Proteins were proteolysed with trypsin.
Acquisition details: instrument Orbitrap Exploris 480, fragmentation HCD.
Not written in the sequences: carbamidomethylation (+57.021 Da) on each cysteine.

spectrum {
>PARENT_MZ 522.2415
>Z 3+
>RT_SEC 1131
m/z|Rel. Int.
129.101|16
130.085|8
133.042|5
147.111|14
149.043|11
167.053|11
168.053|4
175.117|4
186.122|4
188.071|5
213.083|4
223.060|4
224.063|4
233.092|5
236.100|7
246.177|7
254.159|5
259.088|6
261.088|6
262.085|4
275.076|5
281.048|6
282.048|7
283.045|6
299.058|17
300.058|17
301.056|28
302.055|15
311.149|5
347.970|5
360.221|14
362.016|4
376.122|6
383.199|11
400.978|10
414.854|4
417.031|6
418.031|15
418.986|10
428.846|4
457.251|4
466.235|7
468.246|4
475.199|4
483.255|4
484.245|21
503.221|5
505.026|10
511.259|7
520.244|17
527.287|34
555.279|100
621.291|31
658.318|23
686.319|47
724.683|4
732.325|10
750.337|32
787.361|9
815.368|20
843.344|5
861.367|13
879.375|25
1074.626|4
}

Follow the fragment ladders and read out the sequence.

Since the precursor at m/z 522.2415 has charge 3+, its neutral mass is 1563.703 Da.

The y ions, taken from the C-terminus, build up from water plus a proton (19.018):
y1 147.111: +128.093 = K
y2 246.177: +99.066 = V
y3 360.221: +114.044 = N
y4 520.244: +160.023 = C(+57.02)
y5 621.291: +101.047 = T
y6 750.337: +129.046 = E
y7 879.375: +129.038 = E
Subtract the last y ion from the whole peptide (MH+): 685.33 = an unassigned stretch

Reading from the N-terminal end, the b series starts at a proton (1.007):
b2 254.159: +253.152 = a gap that could be P + R
b3 383.199: +129.040 = E
b4 484.245: +101.046 = T
b5 555.279: +71.034 = A
b6 686.319: +131.040 = M
b7 815.368: +129.049 = E

Putting the steps together: [253.152 Da]ETAMEETCNVK. This is not a full sequence.

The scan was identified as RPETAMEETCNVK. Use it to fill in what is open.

253.152 = RP (calculated 253.154)
Its calculated mass is 1563.702 Da, and the precursor gives 1563.703.

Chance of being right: 99%
Fragment ions:
y1-18: 129.101
y1-17: 130.085
C(cam) immonium: 133.042
y1: 147.111
ME-28 internal: 233.092
y2: 246.177
b2: 254.159
EE internal: 259.088
ME internal: 261.088
CN internal: 275.076
y5(2+): 311.149
y3: 360.221
TCN internal: 376.122
b3: 383.199
b4-18: 466.235
b4: 484.245
y4-17: 503.221
y4: 520.244
a5: 527.287
b5: 555.279
y5: 621.291
b6: 686.319
y6-18: 732.325
y6: 750.337
b7: 815.368
y7-18: 861.367
y7: 879.375